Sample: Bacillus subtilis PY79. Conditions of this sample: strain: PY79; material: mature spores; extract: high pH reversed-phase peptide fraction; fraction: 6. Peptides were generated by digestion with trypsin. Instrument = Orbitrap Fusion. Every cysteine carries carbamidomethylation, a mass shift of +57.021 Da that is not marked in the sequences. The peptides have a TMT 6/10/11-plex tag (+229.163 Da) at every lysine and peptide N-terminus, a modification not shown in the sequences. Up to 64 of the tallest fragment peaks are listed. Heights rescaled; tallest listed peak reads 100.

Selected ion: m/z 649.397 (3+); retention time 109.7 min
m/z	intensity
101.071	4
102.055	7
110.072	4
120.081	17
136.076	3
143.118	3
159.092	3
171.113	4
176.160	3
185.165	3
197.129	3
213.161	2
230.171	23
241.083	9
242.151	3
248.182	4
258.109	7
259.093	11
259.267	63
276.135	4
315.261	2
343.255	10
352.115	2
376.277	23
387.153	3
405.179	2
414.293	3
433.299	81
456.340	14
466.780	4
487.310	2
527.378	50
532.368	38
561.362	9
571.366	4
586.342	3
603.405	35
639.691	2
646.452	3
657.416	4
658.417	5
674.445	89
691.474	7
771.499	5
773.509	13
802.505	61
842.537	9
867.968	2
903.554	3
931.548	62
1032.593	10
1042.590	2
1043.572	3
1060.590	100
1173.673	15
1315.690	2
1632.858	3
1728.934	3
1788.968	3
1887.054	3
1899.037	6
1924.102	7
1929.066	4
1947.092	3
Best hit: LIAFQEEIVAAVGK (confidence 99%)
Modifications: only the fixed ones
Elemental formula: C85[13C]8H154N18[15N]2O24
Theoretical neutral mass: 1945.1654 Da
Fragment assignments:
imm(Q): 101.071
imm(E): 102.055
imm(F): 120.081
int VA-28: 143.118
int VA: 171.113
int IV-28: 185.165
int IV: 213.161
tag ion: 230.171
int EE-18: 241.083
int VAA: 242.151
int QE: 258.109
int EE: 259.093
int FQ: 276.135
a(1): 315.261
b(1): 343.255
y(1): 376.277
int QEE: 387.153
int FQE: 405.179
y(2): 433.299
b(2): 456.340
b(3): 527.378
y(3): 532.368
y(4): 603.405
a(4): 646.452
y(5)-17: 657.416
b(4): 674.445
y(6): 773.509
b(5): 802.505
a(6): 903.554
b(6): 931.548
a(7): 1032.593
b(7)-18: 1042.590
b(7)-17: 1043.572
b(7): 1060.590
b(8): 1173.673